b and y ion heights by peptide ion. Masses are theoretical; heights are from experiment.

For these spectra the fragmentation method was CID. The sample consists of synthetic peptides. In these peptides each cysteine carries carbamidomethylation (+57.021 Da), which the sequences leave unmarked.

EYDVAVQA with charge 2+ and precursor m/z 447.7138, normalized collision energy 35
(218.114,3) [y2+] (293.113,49) [b2+] (317.182,1) [y3+] (388.219,2) [y4+] (408.140,28) [b3+] (487.287,37) [y5+]
(602.314,100) [y6+] (677.314,13) [b6+] (805.373,3) [b7+]

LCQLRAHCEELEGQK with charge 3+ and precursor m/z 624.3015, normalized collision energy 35
(231.121,1) [y4++] (274.122,10) [b2+] (275.171,3) [y2+] (332.193,15) [y3+] (371.705,2) [b6++] (402.181,6) [b3+]
(440.235,15) [b7++] (461.235,6) [y4+] (496.721,10) [y8++] (515.265,3) [b4+] (520.250,17) [b8++] (565.251,9) [y9++]
(574.320,9) [y5+] (584.771,15) [b9++] (600.769,8) [y10++] (649.292,24) [b10++] (671.366,9) [b5+] (678.820,15) [y11++]
(703.362,11) [y6+] (705.834,16) [b11++] (735.362,26) [y12++] (742.403,8) [b6+] (770.356,37) [b12++] (798.867,7) [b13++]
(799.391,100) [y13++] (832.405,13) [y7+] (862.896,30) [b14++] (879.462,47) [b7+] (992.435,16) [y8+]

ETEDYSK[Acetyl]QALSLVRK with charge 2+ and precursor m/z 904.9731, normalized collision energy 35
(303.214,16) [y2+] (360.140,1) [b3+] (393.763,4) [y7++] (402.282,17) [y3+] (457.793,2) [y8++] (475.167,4) [b4+]
(512.217,2) [b8++] (515.366,37) [y4+] (586.362,7) [y10++] (602.398,100) [y5+] (604.278,4) [b10++] (638.230,4) [b5+]
(667.893,97) [y11++] (715.482,51) [y6+] (725.262,51) [b6+] (753.870,5) [b13++] (786.520,68) [y7+] (789.928,32) [y13++]
(831.920,11) [b14++] (840.452,59) [y14++] (914.578,44) [y8+] (1023.427,11) [b8+] (1084.684,24) [y9+] (1094.464,13) [b9+]
(1171.716,67) [y10+] (1207.548,10) [b10+] (1294.580,5) [b11+] (1334.779,20) [y11+] (1407.664,2) [b12+] (1449.806,6) [y12+]
(1506.732,6) [b13+] (1578.849,2) [y13+] (1662.833,13) [b14+]

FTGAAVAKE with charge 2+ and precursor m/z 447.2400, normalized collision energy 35
(148.060,6) [y1+] (249.123,34) [b2+] (276.155,11) [y2+] (306.145,6) [b3+] (323.182,3) [y7++] (347.193,18) [y3+]
(373.706,13) [y8++] (377.182,16) [b4+] (448.219,2) [b5+] (517.298,23) [y5+] (547.287,8) [b6+] (588.335,5) [y6+]
(618.325,13) [b7+] (645.357,100) [y7+] (746.420,26) [b8+]

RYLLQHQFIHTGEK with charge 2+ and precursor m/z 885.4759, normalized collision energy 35
(333.177,7) [y3+] (416.222,4) [y7++] (433.256,3) [b3+] (434.225,24) [y4+] (470.262,3) [b7++] (480.251,1) [y8++]
(543.796,4) [b8++] (546.340,10) [b4+] (571.283,27) [y5+] (600.338,5) [b9++] (668.867,18) [b10++] (674.398,20) [b5+]
(684.367,11) [y6+] (719.391,11) [b11++] (725.894,3) [y12++] (747.902,7) [b12++] (807.425,2) [y13++] (811.457,22) [b6+]
(812.423,100) [b13++] (831.436,22) [y7+] (939.516,21) [b7+] (959.495,5) [y8+] (1086.584,21) [b8+] (1096.553,15) [y9+]
(1199.668,74) [b9+] (1224.612,2) [y10+] (1336.727,32) [b10+] (1337.696,19) [y11+] (1437.775,5) [b11+] (1450.780,1) [y12+]
(1613.844,2) [y13+]

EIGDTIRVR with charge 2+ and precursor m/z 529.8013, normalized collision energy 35
(175.119,13) [y1+] (243.134,1) [b2+] (272.190,2) [y4++] (274.187,7) [y2+] (300.155,7) [b3+] (322.714,100) [y5++]
(380.227,4) [y6++] (408.738,12) [y7++] (415.182,2) [b4+] (430.288,15) [y3+] (465.280,84) [y8++] (516.230,2) [b5+]
(543.373,3) [y4+] (629.314,2) [b6+] (644.420,7) [y5+] (785.415,4) [b7+] (816.469,6) [y7+] (884.484,11) [b8+]
(929.553,3) [y8+]

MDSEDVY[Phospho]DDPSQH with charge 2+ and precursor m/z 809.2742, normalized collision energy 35
(247.075,2) [b2+] (284.135,2) [y2+] (334.107,2) [b3+] (371.167,4) [y3+] (463.149,8) [b4+] (468.220,62) [y4+]
(520.690,3) [y8++] (578.176,17) [b5+] (583.247,19) [y5+] (642.724,1) [y10++] (677.245,36) [b6+] (686.240,36) [y11++]
(698.274,26) [y6+] (743.754,5) [y12++] (920.274,8) [b7+] (941.304,100) [y7+] (1035.301,13) [b8+] (1040.372,26) [y8+]
(1150.328,63) [b9+] (1155.399,38) [y9+] (1284.442,5) [y10+] (1371.474,6) [y11+] (1462.472,5) [b12+] (1486.501,2) [y12+]

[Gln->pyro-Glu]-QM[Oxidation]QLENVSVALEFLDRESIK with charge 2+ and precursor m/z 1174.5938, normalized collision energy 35
(347.229,4) [y3+] (387.133,21) [b3+] (476.271,4) [y4+] (500.217,26) [b4+] (625.343,13) [y10++] (629.260,20) [b5+]
(632.373,48) [y5+] (660.862,5) [y11++] (710.396,8) [y12++] (743.303,11) [b6+] (747.400,13) [y6+] (753.912,7) [y13++]
(803.446,8) [y14++] (842.371,100) [b7+] (860.484,39) [y7+] (924.989,17) [y16++] (929.403,19) [b8+] (936.962,12) [b16++]
(981.531,20) [y17++] (1001.483,10) [b17++] (1007.552,54) [y8+] (1028.472,19) [b9+] (1044.999,19) [b18++] (1045.560,25) [y18++]
(1099.509,34) [b10+] (1101.541,27) [b19++] (1119.078,38) [y19++] (1136.595,55) [y9+] (1212.593,12) [b11+] (1249.679,30) [y10+]
(1320.716,68) [y11+] (1341.635,5) [b12+] (1419.784,22) [y12+] (1488.704,16) [b13+] (1506.816,66) [y13+] (1601.788,5) [b14+]
(1605.885,17) [y14+] (1716.815,6) [b15+] (1719.928,14) [y15+] (1848.970,6) [y16+] (1872.916,5) [b16+] (1962.054,3) [y17+]